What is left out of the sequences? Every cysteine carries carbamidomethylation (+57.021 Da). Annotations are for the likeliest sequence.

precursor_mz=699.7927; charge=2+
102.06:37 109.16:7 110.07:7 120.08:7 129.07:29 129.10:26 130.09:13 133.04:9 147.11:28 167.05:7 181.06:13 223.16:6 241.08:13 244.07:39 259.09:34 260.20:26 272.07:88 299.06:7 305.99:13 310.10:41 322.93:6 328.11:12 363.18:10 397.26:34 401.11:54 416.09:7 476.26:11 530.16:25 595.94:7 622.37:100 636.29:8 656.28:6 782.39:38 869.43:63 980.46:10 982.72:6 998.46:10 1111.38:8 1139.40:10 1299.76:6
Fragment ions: {"E immonium": 102.06, "H immonium": 110.07, "y1-H2O": 129.10, "y1-NH3": 130.09, "C(cam) immonium": 133.04, "y1": 147.11, "int. EE-H2O": 241.08, "a2": 244.07, "int. EE": 259.09, "y2": 260.20, "b2": 272.07, "int. PQH": 363.18, "y3": 397.26, "b3": 401.11, "int. PQHI": 476.26, "b4": 530.16, "y5": 622.37, "y6": 782.39, "y7": 869.43, "y8-H2O": 980.46, "y8": 998.46, "b9": 1139.40}
Putative peptide: [Gln->pyro-Glu]-QCEESCPQHIK
Probability: 99%
Modifications: cyclisation to pyroglutamate on the N-terminus
Chemical formula: C56H87N17O21S2
Calculated monoisotopic mass: 1397.5704 Da
Precursor mass error: +0.3 ppm
Bond coverage: 8 of 10
Protein: Oxidoreductase (CD630_31910, Q181V5)
Protein's organism: Clostridioides difficile

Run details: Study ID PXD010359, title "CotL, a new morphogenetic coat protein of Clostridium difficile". Source organism: Clostridioides difficile 630. Sample conditions: strain: 630; material: spores; extract: total spore proteins, urea 8 M. Protease: trypsin. Spectra from Q Exactive HF, fragmentation method HCD.